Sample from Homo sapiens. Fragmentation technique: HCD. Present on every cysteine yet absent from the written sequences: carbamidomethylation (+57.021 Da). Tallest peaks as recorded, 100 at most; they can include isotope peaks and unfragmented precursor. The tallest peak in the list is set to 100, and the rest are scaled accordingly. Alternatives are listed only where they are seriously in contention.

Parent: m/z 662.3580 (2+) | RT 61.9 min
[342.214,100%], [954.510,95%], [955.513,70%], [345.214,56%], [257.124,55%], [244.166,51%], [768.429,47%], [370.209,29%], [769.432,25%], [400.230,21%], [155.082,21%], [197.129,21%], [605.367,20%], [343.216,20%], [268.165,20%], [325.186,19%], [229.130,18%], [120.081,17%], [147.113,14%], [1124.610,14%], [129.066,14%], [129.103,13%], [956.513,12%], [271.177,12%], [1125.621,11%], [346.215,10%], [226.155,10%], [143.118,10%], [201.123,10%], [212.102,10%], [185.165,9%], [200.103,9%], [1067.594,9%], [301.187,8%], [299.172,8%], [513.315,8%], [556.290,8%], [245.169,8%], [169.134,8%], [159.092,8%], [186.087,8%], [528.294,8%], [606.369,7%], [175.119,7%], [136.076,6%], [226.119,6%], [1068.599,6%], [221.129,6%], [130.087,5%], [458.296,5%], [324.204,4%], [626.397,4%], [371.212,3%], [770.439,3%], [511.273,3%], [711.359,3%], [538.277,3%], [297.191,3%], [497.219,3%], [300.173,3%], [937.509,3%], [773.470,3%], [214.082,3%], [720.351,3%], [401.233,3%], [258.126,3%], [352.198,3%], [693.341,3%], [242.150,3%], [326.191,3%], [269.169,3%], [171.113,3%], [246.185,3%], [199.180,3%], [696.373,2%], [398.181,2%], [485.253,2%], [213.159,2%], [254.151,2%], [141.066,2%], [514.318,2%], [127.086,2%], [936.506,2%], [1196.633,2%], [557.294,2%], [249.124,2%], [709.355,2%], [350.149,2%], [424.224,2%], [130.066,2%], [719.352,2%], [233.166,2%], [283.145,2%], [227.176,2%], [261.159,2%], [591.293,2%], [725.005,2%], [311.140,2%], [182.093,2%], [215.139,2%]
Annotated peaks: 147.113 y1 +K, 244.166 y2 +P, 345.214 y3 +T, 458.296 y4 +I, 605.367 y5 +F, 768.429 y6 +Y, 954.510 y7 +W, 1067.594 y8 +I, 1124.610 y9 +G, 129.066 b2 +AG, 200.103 b3 +A, 257.124 b4 +G, 370.209 b5 +I, 556.290 b6 +W, 719.352 b7 +Y, 129.103 y1-H2O, 130.087 y1-NH3, 226.155 y2-H2O, 936.506 y7-H2O, 182.093 b3-H2O, 352.198 b5-H2O, 538.277 b6-H2O, 229.130 a4, 342.214 a5, 528.294 a6, 143.118 GI-CO internal, 171.113 GI internal, 186.087 GAG internal, 197.129 IT-H2O internal, 215.139 IT internal, 233.166 FI-CO internal, 242.150 AGI internal, 261.159 FI internal, 283.145 YF-CO internal, 299.172 GAGI internal, 300.173 IW internal, 311.140 YF internal, 350.149 WY internal, 424.224 YFI internal, 497.219 WYF internal, 120.081 imm(F), 136.076 imm(Y), 159.092 imm(W), 245.169 y2 13C, 258.126 b4 13C, 343.216 a5 13C, 346.215 y3 13C, 371.212 b5 13C, 557.294 b6 13C, 606.369 y5 13C, 769.432 y6 13C, 770.439 y6 13C2, 955.513 y7 13C, 956.513 y7 13C2, 1068.599 y8 13C, 1125.621 y9 13C
Ranking: {"AGAGIWYFITPK": "99%"}
Elemental formula: C66H94N14O15
Matched intensity: 78%
Bond coverage: 10 of 11
Source protein: Sodium- and chloride-dependent glycine transporter 2 (SLC6A5, Q9Y345)
Organism: Homo sapiens
Precursor neutral mass: 1322.701 Da